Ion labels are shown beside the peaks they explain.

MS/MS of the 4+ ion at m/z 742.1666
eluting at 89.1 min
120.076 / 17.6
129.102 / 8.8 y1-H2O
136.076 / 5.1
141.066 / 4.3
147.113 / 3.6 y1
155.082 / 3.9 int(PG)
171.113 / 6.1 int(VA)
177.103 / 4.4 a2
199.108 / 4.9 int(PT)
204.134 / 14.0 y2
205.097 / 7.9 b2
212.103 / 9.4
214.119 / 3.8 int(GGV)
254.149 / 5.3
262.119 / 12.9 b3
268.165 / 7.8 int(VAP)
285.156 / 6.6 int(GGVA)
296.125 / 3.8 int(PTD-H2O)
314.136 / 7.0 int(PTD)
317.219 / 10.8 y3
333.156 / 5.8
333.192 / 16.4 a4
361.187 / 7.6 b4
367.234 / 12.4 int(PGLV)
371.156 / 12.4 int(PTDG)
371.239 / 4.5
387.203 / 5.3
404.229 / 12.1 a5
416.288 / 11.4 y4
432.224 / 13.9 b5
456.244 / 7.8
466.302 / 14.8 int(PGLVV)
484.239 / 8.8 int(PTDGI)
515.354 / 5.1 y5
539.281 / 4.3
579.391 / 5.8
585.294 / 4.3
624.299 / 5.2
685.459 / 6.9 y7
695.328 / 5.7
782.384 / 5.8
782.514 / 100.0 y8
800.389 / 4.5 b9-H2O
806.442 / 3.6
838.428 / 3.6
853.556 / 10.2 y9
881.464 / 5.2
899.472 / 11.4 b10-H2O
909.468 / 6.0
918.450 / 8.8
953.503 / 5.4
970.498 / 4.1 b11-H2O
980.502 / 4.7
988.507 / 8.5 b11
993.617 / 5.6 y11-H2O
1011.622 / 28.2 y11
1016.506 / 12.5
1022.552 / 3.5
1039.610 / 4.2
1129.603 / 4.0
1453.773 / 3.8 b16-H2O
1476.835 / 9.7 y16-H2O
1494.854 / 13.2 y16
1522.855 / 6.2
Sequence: FGGVAPTTSVALGT[+27.9949]ALPTDGIGTAPGLVVIGK
Probability: 0.75
Not ruled out: none close

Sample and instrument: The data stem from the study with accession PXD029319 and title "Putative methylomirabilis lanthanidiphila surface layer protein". Sample organism: Candidatus Methylomirabilis lanthanidiphila. The study asks what gives Methylomirabilis lanthanidiphila its polygonal cell shape and identifies its surface layer (S-layer) protein. S-layer patches were enriched from an anaerobic methane-oxidizing bioreactor enrichment culture by SDS boiling and ultracentrifugation, then digested in solution and analysed by shotgun proteomics, including a check for glycosylation. Experimental condition: material: enriched S-layer patches from bioreactor enrichment culture; medium: nitrite mineral medium with methane; extract: S-layer enrichment (SDS boiling, ultracentrifugation). Digestion of the proteins employed trypsin. The experiment used Q Exactive as its mass spectrometer.